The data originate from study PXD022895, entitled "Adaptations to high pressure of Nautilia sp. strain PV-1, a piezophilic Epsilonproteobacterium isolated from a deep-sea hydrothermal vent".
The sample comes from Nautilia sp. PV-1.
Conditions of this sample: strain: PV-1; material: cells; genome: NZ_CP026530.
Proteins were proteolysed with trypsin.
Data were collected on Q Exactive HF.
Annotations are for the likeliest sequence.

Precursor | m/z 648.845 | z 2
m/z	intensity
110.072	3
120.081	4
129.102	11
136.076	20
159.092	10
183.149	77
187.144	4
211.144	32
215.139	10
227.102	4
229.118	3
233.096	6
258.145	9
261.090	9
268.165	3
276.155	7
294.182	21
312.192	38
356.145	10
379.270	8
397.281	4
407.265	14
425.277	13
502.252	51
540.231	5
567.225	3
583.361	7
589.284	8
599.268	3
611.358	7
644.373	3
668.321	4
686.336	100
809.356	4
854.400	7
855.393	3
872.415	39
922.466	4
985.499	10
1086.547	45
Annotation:
276.155: y2+
502.252: y4+
589.284: y5+
686.336: y6+
872.415: y7+
985.499: y8+
1086.547: y9+
211.144: b2+
312.192: b3+
425.277: b4+
611.358: b5+
129.102: y1-H2O+
258.145: y2-H2O+
668.321: y6-H2O+
854.400: y7-H2O+
855.393: y7-NH3+
294.182: b3-H2O+
407.265: b4-H2O+
183.149: a2+
397.281: a4+
583.361: a5+
187.144: int. IT-CO
215.139: int. IT
227.102: int. PE
356.145: int. PEE
540.231: int. PSPEE
159.092: imm. W
Putative peptide: PITLWPSPEEK (confidence 0.99)
Mods: none
Theoretical neutral mass: 1295.6762 Da
Share of listed intensity explained: 88%
Bond coverage: 7 of 10
Precursor neutral mass: 1295.675 Da
Residues whose order the peaks leave open: P1-I2, P8-E9, E10-K11